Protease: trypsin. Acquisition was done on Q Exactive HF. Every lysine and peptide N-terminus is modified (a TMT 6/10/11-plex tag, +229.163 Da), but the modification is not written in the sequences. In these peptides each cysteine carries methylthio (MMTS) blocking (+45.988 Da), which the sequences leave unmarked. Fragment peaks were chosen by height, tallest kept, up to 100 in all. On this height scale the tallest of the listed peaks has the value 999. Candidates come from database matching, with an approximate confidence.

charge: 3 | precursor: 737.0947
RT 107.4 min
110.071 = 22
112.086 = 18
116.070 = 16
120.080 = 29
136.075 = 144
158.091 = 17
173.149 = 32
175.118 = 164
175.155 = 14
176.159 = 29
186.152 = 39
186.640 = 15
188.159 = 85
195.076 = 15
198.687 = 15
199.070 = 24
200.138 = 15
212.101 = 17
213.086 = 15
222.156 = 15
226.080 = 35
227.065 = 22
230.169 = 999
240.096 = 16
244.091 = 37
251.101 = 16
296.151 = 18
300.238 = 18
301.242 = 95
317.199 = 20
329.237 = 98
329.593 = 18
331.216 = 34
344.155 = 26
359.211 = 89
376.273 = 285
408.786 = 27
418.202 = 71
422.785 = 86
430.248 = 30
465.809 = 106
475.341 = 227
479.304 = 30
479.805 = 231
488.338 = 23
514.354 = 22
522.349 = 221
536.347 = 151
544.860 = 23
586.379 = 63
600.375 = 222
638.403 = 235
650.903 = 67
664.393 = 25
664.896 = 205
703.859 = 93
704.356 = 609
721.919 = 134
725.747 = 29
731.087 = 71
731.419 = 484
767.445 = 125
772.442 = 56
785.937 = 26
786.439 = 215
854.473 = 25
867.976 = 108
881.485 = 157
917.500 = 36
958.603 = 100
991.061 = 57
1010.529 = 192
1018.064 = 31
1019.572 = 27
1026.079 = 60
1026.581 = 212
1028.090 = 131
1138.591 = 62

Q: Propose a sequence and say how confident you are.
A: VKGTNIQENEYVK (very strong, 99%)

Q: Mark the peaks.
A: imm Y 136.075, internal-EN-H2O 226.080, tag ion 230.169, internal-EN 244.091, a(1) 301.242, b(1) 329.237, y(1) 376.273, b(4)²⁺ 422.785, y(2) 475.341, b(5)²⁺ 479.805, b(6)²⁺ 536.347, b(7)²⁺ 600.375, y(3) 638.403, b(8)²⁺ 664.896, b(9)²⁺ 721.919, precursor-H2O³⁺ 731.087, precursor-NH3³⁺ 731.419, y(4) 767.445, b(10)²⁺ 786.439, b(11)²⁺ 867.976, y(5) 881.485, b(12)²⁺ 917.500, b(5) 958.603, y(6) 1010.529, y(7) 1138.591

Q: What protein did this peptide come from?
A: Protein pelota homolog (Pelo, Q80X73, Mus musculus), residues 83 to 95 (shared; other genes: 1).

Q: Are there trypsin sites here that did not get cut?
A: missed=1; after K2.